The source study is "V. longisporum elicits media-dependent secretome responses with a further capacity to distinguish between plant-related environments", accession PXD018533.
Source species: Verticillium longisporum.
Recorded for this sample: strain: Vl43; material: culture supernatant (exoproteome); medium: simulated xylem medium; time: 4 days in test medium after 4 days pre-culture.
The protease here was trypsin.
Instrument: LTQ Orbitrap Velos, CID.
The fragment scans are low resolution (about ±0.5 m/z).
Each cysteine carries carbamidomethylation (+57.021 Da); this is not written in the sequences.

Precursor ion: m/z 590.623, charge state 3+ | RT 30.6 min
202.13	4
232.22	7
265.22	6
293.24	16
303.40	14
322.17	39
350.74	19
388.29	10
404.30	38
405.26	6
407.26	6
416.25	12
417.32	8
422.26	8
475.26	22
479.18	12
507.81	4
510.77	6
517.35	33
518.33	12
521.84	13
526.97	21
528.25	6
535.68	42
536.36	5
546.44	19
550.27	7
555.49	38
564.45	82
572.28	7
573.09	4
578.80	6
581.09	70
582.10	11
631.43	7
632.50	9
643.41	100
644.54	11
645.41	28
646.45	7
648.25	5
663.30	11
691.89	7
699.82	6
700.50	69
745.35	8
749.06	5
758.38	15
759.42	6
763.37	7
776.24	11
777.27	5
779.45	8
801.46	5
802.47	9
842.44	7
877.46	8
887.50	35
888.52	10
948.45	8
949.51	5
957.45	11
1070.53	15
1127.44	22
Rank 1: VAHNTDGFDIGPASNVR (99%)
Modifications: none
Monoisotopic mass: 1768.8493 Da
Intensity explained: 56%
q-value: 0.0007
Peptide ends: one end was not made by the enzyme
Fragment annotation: 322.17: y6(2+) | 350.74: y7(2+) | 388.29: y3 | 404.30: b4-18 | 407.26: y8(2+) | 422.26: b4 | 475.26: y4 | 479.18: b9(2+) | 526.97: b10-18(2+) | 535.68: b10(2+) | 546.44: y5 | 555.49: b11-18(2+) | 564.45: b11(2+) | 643.41: y6 | 644.54: y6 M+1 | 691.89: b14(2+) | 700.50: y7 | 749.06: b15(2+) | 842.44: b8 | 957.45: b9 | 1070.53: b10 | 1127.44: b11